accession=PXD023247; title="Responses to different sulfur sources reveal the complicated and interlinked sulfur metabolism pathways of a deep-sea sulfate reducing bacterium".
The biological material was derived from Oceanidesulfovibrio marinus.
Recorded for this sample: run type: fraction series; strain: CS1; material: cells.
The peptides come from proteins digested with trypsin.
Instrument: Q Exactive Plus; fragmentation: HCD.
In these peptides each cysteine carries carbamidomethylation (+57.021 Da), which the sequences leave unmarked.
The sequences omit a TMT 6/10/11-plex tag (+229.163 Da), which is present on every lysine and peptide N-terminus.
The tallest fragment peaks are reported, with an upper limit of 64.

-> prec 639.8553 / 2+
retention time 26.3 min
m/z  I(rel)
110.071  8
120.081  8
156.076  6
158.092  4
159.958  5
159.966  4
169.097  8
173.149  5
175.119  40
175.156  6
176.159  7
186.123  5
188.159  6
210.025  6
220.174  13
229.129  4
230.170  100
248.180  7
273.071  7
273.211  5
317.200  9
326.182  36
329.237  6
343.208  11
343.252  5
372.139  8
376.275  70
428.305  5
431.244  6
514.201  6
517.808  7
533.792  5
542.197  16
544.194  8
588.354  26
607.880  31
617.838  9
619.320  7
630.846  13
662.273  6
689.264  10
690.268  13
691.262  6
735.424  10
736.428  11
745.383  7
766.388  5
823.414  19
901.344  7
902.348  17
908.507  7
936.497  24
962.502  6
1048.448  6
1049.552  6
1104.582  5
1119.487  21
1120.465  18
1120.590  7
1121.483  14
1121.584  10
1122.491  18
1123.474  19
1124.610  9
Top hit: SNTSFGLPAR (confidence 99%)
Molecular formula: C53[13C]4H92N15[15N]O17 | Share of listed intensity explained: 37% | Bond coverage: 7 of 9
Labelled peaks: {"y1 +R": 175.119, "y3 +PA": 343.208, "y9": 962.502, "b1 +S": 317.200, "b2 +N": 431.244, "b4 +TS": 619.320, "b5 +F": 766.388, "b6 +G": 823.414, "b7 +L": 936.497, "b9 +PA": 1104.582, "y1-17": 158.092, "y2-17": 229.129, "y3-17": 326.182, "a7": 908.507, "prec-18^2+": 630.846, "immonium F": 120.081, "cleaved tag": 230.170}